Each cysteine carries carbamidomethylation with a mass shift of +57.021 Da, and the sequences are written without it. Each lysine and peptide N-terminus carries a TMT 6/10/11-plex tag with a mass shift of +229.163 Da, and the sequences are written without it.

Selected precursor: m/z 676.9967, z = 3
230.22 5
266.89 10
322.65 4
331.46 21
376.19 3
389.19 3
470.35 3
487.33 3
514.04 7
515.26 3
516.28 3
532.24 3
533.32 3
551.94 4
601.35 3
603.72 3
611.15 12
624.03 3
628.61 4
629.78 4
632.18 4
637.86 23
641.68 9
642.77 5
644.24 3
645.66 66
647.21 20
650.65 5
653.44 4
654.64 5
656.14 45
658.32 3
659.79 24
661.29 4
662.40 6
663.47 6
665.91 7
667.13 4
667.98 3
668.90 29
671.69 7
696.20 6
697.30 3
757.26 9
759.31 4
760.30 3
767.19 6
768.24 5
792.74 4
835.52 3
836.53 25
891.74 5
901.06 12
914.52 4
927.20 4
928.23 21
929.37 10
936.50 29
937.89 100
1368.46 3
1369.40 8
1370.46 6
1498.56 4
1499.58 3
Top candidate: ESSYACYYDEKR
Match confidence: 90%
Modifications: only the fixed ones | Formula: C83[13C]8H135N19[15N]2O29S | Calculated mass: 2027.9664 Da | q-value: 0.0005 | Protein: Legumain (LGMN, Q99538) | Species: Homo sapiens
Assignments: [(266.89, "y2^2"), (331.46, "y3^2"), (470.35, "y5^2"), (532.24, "y2"), (533.32, "b3"), (661.29, "y3"), (696.20, "b4"), (697.30, "b4 iso1"), (767.19, "b5"), (928.23, "b11^2"), (1368.46, "b9")]

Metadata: This sample is of Homo sapiens origin. Experimental condition: run type: fraction series; material: hiPSC-derived pancreatic endocrine cells and adult pancreatic islets (mixed in TMT pool); extract: basic pH reversed-phase peptide fraction. The proteins underwent trypsin digestion. Instrument = Orbitrap Fusion; fragmentation = CID. Fragments were measured at unit resolution, so match them within 0.5 m/z.